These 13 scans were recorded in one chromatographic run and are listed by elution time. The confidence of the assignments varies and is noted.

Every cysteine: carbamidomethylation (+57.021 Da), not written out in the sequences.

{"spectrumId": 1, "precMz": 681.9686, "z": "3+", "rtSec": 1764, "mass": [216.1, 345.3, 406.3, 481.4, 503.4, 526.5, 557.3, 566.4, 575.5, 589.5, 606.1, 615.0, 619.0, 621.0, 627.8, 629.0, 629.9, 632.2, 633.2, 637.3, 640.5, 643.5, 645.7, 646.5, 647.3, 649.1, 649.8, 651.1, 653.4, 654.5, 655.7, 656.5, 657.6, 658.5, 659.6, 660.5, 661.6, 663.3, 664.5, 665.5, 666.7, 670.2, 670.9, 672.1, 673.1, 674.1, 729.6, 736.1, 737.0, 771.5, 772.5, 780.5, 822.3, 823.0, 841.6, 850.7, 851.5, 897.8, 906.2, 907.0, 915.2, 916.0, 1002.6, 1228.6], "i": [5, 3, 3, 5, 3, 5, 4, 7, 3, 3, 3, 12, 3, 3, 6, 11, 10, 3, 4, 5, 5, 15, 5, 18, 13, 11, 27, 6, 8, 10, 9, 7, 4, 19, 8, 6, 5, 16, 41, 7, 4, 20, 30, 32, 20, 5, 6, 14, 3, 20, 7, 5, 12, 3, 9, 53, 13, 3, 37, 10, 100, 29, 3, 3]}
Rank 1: SQEGTAEIPAECQE(me)EHSK
P(correct): 30%
Alternatives: SQEGTAEIPAE(me)CQEEHSK - 30%; SQEGTAEIPAECQEE(me)HSK - 25%; other - 15%
Too few site-determining ions to place the modification firmly.
Ion assignments under the best match:
- 345.3: b3
- 503.4: b5
- 566.4: y9++
- 615.0: y10++
- 637.3: b12++
- 643.5: y5
- 653.4: y17+++
- 670.9: y11++
- 736.1: y12++
- 771.5: y6 or y13++
- 822.3: y14++
- 841.6: y15-H2O++
- 850.7: y15++
- 906.2: b16++
- 915.2: y16++
- 1228.6: y10

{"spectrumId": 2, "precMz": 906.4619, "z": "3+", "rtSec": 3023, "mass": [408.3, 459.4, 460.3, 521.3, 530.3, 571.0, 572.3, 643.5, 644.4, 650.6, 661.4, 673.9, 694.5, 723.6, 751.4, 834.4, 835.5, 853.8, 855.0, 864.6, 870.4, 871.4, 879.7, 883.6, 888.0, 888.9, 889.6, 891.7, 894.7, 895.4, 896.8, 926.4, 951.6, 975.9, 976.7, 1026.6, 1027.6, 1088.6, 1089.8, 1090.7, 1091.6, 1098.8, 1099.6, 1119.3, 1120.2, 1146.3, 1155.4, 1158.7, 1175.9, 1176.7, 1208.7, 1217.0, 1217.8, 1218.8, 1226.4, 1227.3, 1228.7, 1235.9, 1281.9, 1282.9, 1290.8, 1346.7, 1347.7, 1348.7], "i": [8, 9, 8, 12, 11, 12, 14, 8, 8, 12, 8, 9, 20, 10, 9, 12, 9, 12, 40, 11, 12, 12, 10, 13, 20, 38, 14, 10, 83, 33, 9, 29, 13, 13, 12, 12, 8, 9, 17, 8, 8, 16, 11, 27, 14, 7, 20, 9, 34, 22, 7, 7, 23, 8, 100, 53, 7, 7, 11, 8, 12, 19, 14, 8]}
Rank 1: HQTLGQTGTYALVGSNHSLTEICTK isolated at M+1
P(correct): 85%
Alternatives: other - 15%
Ion assignments:
- 408.3: y3
- 521.3: y4
- 650.6: y5
- 673.9: y12++
- 723.6: y13++
- 751.4: y6
- 864.6: y7
- 883.6: b17++
- 951.6: y8
- 1026.6: y19++
- 1088.6: y9
- 1089.8: b21-H2O++
- 1098.8: b21++
- 1119.3: y21++
- 1146.3: b22-H2O++
- 1155.4: b22++
- 1158.7: b11
- 1175.9: y22++
- 1226.4: y23++
- 1346.7: y12
- 1347.7: y12 isotope

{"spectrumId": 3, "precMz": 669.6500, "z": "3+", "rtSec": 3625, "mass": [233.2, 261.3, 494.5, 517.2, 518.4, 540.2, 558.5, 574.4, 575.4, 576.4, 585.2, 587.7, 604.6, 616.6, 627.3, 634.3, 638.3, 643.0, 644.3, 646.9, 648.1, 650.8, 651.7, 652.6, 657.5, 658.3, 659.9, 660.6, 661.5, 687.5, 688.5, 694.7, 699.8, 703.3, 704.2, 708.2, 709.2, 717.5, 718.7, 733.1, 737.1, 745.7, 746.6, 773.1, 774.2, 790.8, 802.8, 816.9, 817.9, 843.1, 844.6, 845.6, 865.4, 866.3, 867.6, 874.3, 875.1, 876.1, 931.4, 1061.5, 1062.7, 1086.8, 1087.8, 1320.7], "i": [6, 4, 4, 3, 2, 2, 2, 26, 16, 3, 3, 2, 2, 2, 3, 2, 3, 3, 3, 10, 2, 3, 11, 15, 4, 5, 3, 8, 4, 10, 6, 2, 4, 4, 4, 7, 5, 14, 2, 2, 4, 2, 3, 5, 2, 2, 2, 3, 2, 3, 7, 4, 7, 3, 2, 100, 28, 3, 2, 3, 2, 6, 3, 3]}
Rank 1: FINSFGHEN(deam)SWIGLNDR
P(correct): 90%
Ion assignments:
- 233.2: a2
- 261.3: b2
- 517.2: y4
- 574.4: y5
- 687.5: y6
- 688.5: y6 isotope
- 717.5: b12++
- 874.3: y15++
- 1320.7: b11

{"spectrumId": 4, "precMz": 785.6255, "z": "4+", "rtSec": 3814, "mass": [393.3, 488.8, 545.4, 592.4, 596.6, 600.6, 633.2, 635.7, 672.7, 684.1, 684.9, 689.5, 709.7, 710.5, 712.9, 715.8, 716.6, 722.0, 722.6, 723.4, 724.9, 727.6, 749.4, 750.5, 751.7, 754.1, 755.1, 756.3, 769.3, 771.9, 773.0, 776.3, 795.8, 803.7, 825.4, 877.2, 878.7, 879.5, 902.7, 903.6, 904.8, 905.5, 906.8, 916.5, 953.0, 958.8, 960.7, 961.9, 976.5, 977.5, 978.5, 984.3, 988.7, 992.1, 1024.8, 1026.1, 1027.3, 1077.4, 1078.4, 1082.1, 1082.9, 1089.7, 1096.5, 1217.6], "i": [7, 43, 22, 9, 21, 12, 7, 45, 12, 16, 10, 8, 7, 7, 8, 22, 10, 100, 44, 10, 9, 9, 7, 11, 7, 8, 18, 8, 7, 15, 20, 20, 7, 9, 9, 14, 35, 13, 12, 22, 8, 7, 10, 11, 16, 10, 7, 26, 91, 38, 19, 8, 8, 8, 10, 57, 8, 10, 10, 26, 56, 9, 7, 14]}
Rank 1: FHIYN(deam)GTRPCESVSSSVQLPEDELFAR
P(correct): 80%
Alternatives: FHIYNGTR(cit)PCESVSSSVQLPEDELFAR - 5%
Too few site-determining ions to place the modification firmly.
Ion assignments under the best match:
- 393.3: y3
- 488.8: y8++
- 635.7: y5 or b17-H2O+++
- 750.5: y6
- 773.0: b13-H2O++
- 825.4: b14++
- 903.6: b16-H2O++
- 961.9: b17++
- 976.5: y8
- 977.5: y8 isotope
- 1026.1: b18++
- 1082.9: b19++
- 1089.7: y9
- 1217.6: y10

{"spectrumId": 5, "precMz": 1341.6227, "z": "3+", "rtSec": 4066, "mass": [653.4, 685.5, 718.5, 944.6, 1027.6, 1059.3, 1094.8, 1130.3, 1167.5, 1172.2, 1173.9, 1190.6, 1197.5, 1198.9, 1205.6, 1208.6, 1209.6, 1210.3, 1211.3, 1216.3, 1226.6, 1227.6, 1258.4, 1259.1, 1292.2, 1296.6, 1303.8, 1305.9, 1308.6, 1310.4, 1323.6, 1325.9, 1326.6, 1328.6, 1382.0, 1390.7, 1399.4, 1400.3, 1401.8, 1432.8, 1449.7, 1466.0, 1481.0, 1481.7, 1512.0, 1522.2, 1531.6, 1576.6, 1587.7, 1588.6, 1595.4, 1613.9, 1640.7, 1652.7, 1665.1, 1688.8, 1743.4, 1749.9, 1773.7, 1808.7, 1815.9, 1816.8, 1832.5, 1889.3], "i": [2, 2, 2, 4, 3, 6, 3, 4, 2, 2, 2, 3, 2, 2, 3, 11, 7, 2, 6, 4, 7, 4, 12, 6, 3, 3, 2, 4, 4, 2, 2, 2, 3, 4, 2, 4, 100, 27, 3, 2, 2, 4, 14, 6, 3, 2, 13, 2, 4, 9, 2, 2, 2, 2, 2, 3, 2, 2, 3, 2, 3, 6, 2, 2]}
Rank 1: TYGAPETELTYPPNMVAAPLAEEEHVSSATSITECD(me)K
P(correct): 15%
Alternatives: TYGAPETELTYPPNMVAAPLAEEEHVSSATSITE(me)CDK - 10%; TYGAPETELTYPPNMVAAPLAEE(me)EHVSSATSITECDK - 5%; TYGAPETELTYPPNMVAAPLAEEE(me)HVSSATSITECDK - 5%; other - 65%
Too few site-determining ions to place the modification firmly.
Ion assignments under the best match:
- 1208.6: b11-H2O
- 1209.6: b11-H2O isotope
- 1226.6: b11
- 1227.6: b11 isotope
- 1323.6: b12
- 1399.4: y26++
- 1481.0: y27++
- 1531.6: y28++
- 1587.7: y29++
- 1688.8: y15-H2O
- 1815.9: y33++

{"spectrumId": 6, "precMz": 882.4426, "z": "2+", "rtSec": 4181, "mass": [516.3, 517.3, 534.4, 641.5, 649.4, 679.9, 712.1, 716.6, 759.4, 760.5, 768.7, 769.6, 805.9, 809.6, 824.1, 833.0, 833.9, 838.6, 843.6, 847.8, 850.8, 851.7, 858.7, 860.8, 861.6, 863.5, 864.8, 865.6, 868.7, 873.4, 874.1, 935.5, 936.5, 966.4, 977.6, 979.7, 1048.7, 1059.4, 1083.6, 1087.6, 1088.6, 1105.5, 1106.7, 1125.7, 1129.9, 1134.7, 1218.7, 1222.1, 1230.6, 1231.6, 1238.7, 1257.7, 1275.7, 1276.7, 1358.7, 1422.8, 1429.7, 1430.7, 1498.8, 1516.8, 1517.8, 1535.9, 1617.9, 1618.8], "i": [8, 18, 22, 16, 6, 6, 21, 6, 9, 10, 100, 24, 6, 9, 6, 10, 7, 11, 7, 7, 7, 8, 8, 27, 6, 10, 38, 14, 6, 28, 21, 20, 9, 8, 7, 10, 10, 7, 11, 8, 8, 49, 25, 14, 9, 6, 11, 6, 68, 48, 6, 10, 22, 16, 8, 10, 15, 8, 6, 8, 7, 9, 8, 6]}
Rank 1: VELFGLGITYDQASTK plus a sodium ion in place of a proton (+21.982 Da), site not determined
P(correct): 90%
Ion assignments:
- 516.3: y5-H2O
- 517.3: y5-NH3
- 534.4: y5
- 641.5: b6-H2O
- 712.1: y13++
- 716.6: b7
- 768.7: y14++
- 824.1: y15-H2O++
- 833.0: y15++
- 873.4: precursor-H2O++
- 935.5: y8
- 936.5: y8 isotope
- 1087.6: y10-H2O
- 1088.6: y10-NH3
- 1105.5: y10
- 1106.7: y10 isotope
- 1218.7: y11
- 1230.6: b11
- 1231.6: b11 isotope
- 1257.7: y12-H2O
- 1275.7: y12
- 1276.7: y12 isotope
- 1358.7: b12
- 1422.8: y13
- 1429.7: b13
- 1430.7: b13 isotope
- 1498.8: b14-H2O
- 1516.8: b14
- 1535.9: y14
- 1617.9: b15
- 1618.8: b15 isotope

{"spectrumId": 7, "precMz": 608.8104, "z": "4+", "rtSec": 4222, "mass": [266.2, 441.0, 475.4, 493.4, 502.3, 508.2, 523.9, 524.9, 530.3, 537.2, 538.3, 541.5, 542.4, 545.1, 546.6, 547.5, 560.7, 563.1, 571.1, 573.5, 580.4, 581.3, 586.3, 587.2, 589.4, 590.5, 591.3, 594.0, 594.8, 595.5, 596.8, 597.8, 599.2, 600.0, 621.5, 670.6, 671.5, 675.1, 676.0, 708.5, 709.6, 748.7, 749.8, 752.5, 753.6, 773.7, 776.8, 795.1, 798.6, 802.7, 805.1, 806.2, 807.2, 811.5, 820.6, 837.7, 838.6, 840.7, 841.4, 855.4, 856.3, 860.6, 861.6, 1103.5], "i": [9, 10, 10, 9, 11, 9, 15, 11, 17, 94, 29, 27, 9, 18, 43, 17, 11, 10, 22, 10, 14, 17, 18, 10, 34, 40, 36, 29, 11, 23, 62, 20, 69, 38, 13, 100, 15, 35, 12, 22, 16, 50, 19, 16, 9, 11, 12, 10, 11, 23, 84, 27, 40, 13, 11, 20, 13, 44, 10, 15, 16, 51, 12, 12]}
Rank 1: HWTHLLLYQFPDQYSDVLR isolated at M+1
P(correct): 75%
Alternatives: other - 25%
Ion assignments:
- 502.3: y4
- 546.6: y9++
- 589.4: y5
- 596.8: b9++
- 670.6: b10++
- 752.5: y6
- 753.6: y6 isotope
- 840.7: b13++

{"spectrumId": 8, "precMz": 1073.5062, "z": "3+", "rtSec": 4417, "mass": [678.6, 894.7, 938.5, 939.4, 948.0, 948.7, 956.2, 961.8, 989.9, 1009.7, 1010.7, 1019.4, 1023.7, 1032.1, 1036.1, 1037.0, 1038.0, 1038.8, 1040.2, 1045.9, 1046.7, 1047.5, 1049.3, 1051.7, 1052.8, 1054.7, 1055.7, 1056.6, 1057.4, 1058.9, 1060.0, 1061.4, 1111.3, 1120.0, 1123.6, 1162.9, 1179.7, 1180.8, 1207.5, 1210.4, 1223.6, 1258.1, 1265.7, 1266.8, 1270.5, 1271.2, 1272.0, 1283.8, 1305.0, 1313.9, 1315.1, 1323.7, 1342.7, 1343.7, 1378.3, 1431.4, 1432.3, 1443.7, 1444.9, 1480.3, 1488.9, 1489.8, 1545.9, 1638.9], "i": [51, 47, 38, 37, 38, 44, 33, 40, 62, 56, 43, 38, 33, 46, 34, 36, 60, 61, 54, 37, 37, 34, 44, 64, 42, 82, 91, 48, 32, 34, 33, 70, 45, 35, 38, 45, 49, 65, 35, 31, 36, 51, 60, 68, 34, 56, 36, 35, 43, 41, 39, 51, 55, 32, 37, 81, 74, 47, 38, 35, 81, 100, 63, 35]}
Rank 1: KIDSEDYEEALCLAHTYGLDTDLVYQR isolated at M+1
P(correct): 90%
Ion assignments:
- 678.6: y5
- 894.7: y7
- 938.5: b16++
- 1009.7: y8
- 1010.7: y8 isotope
- 1120.0: y19++
- 1162.9: b20++
- 1179.7: y10
- 1265.7: y21++
- 1342.7: y11
- 1343.7: y11 isotope
- 1431.4: y24++
- 1443.7: y12
- 1488.9: y25++

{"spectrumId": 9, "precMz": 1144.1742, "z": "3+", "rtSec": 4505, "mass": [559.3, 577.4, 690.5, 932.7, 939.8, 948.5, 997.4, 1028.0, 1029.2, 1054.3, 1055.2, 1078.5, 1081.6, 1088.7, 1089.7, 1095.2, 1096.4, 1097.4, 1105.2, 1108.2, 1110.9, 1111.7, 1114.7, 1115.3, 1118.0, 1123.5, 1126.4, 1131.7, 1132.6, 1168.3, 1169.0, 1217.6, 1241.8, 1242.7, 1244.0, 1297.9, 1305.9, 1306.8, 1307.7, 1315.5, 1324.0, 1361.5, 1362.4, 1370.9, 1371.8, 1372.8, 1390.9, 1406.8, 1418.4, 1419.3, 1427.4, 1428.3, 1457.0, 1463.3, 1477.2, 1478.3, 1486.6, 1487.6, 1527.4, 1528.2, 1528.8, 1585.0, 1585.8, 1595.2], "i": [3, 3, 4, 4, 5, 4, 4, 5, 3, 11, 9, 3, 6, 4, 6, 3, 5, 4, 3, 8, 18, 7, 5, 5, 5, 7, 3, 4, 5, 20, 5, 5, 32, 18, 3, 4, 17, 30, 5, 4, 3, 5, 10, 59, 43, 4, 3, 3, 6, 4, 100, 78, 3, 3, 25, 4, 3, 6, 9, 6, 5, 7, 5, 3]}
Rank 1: no peptide assigned

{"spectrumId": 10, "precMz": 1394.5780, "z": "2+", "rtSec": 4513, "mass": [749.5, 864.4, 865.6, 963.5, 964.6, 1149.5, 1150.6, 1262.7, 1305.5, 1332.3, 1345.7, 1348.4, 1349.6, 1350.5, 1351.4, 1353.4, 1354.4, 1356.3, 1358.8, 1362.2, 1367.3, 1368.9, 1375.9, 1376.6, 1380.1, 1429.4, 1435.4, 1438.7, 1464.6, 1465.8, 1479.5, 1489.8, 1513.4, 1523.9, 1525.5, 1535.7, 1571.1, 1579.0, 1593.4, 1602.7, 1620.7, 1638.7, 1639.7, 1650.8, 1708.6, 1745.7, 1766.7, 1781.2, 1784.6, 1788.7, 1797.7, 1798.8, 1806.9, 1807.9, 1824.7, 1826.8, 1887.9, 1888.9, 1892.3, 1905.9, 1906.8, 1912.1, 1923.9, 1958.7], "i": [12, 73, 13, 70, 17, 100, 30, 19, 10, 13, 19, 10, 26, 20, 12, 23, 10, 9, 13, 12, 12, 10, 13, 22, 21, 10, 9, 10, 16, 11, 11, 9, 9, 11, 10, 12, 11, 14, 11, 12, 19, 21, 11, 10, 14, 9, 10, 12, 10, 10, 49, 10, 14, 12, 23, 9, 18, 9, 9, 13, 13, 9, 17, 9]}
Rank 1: DETTIDDSIM(ox)DADSLWVDTQDDDR isolated at M+1
P(correct): 90%
Ion assignments:
- 749.5: y6
- 864.4: y7
- 865.6: y7 isotope
- 963.5: y8
- 964.6: y8 isotope
- 1149.5: y9
- 1150.6: y9 isotope
- 1262.7: y10
- 1305.5: b12-H2O
- 1349.6: y11
- 1350.5: y11 isotope
- 1438.7: b13
- 1464.6: y12
- 1525.5: b14
- 1535.7: y13
- 1620.7: b15-H2O
- 1638.7: b15
- 1639.7: b15 isotope
- 1650.8: y14
- 1797.7: y15
- 1798.8: y15 isotope
- 1824.7: b16
- 1905.9: b17-H2O
- 1906.8: b17-H2O isotope
- 1923.9: b17

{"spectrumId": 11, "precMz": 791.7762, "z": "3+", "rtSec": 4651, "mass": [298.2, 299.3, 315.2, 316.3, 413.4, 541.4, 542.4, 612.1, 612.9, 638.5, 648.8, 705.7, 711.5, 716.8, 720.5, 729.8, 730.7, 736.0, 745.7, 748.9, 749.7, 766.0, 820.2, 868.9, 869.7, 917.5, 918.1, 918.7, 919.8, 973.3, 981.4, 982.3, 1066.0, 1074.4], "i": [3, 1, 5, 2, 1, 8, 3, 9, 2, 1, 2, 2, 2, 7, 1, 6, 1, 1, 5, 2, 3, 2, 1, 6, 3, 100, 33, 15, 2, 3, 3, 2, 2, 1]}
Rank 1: LIWQPPAAPN(deam)GIILAYQITHR
P(correct): 60%
Alternatives: LIWQPPAAPNGIILAYQ(deam)ITHR - 5%; other - 35%
Too few site-determining ions to place the modification firmly.
Ion assignments under the best match:
- 541.4: b4
- 542.4: b4 isotope
- 612.1: y17+++
- 748.9: y13++
- 868.9: y16++
- 917.5: y17++

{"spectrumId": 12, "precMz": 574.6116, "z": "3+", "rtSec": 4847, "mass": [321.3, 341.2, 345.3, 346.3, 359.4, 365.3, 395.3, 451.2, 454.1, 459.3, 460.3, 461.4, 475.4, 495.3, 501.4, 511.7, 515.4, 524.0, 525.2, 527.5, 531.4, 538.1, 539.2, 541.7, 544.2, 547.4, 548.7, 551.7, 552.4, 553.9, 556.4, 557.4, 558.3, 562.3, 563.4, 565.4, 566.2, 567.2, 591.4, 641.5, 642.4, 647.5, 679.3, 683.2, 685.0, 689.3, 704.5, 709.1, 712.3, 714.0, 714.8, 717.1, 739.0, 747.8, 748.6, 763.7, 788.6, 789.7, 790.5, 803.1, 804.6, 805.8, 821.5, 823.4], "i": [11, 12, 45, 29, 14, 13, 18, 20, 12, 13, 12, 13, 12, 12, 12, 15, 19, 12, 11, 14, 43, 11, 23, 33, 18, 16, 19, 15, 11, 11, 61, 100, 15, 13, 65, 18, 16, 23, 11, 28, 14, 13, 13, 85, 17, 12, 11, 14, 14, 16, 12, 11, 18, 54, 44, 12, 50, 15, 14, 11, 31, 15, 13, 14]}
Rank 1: NNEALDAALFYLSMK + a sodium ion in place of a proton (+21.982 Da) (site open)
P(correct): 90%
Ion assignments:
- 365.3: y3
- 541.7: b10++
- 641.5: y5
- 642.4: y5 isotope
- 647.5: y11++
- 679.3: b6 or b12++
- 683.2: y12++
- 747.8: y13++
- 788.6: b14++ or y6
- 804.6: y14++

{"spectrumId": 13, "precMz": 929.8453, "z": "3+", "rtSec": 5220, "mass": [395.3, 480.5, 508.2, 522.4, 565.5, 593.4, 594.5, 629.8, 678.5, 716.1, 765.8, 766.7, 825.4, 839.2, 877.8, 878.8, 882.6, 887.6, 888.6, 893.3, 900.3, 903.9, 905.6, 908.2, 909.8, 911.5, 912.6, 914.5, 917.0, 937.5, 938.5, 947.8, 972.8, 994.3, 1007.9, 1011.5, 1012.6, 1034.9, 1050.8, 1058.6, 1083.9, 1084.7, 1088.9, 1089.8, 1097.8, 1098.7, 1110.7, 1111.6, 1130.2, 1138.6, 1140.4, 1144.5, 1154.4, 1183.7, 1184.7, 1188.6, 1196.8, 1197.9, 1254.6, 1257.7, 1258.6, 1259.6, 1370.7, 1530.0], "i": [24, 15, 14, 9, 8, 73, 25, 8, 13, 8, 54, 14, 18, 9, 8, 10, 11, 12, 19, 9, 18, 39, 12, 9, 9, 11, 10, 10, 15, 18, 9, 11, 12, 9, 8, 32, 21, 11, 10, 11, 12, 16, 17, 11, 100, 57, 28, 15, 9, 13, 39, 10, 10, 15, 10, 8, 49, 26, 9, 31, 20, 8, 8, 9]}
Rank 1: APVVLIPQSPVSQNVFVADFGLITM(ox)K isolated at M+1
P(correct): 90%
Ion assignments:
- 395.3: y3
- 480.5: b5
- 508.2: y4
- 565.5: a6
- 593.4: b6
- 594.5: b6 isotope
- 629.8: y11++
- 678.5: y6
- 716.1: b14++
- 765.8: b15++
- 825.4: y7
- 839.2: b16++
- 887.6: b9-H2O
- 888.6: b17++ or b9-NH3
- 893.3: y16++
- 905.6: b9
- 972.8: b19-H2O++
- 1011.5: y9
- 1012.6: y9 isotope
- 1083.9: b21++
- 1084.7: b11-NH3
- 1097.8: y20++
- 1110.7: y10
- 1111.6: y10 isotope
- 1140.4: b22++
- 1154.4: y21++
- 1188.6: b12
- 1196.8: b23++
- 1257.7: y11
- 1258.6: y11 isotope
- 1530.0: b15

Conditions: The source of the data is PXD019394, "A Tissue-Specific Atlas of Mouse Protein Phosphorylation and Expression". Sample from Mus musculus. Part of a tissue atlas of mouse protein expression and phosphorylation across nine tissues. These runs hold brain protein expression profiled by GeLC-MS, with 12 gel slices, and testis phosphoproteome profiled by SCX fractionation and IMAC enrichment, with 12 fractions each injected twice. Proteolytic enzyme: trypsin. MS/MS on LTQ Orbitrap, fragmentation by CID. Expect fragment mass errors of up to 0.5 m/z.